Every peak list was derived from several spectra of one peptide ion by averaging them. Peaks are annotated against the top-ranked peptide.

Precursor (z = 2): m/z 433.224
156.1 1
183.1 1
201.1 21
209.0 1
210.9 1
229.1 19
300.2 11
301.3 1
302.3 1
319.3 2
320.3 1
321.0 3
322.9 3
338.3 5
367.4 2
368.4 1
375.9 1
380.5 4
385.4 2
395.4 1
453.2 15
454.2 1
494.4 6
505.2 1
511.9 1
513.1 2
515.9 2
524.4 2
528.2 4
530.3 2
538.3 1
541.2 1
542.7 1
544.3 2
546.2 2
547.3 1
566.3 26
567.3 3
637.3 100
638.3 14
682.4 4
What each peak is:
338.3 → y2 +YR
453.2 → y3 +D
566.3 → y4 +L
637.3 → y5 +A
229.1 → b2 +DI
300.2 → b3 +A
528.2 → b5 +LD
201.1 → a2
454.2 → y3 isotope
567.3 → y4 isotope
638.3 → y5 isotope
Possible identities:
1. DIALDYR, 0.99
Mods: none; Molecular formula: C38H60N10O13; Theoretical neutral mass: 864.4341 Da; Explained intensity: 79%; Source protein: Translocation and assembly module subunit TamB (tamB, P39321); Residues: 687-693; Stretches of unproven order: D1-I2, Y6-R7

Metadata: The sample derives from Escherichia coli. The experiment used CID for fragmentation. The fragment scans are low resolution (about ±0.5 m/z).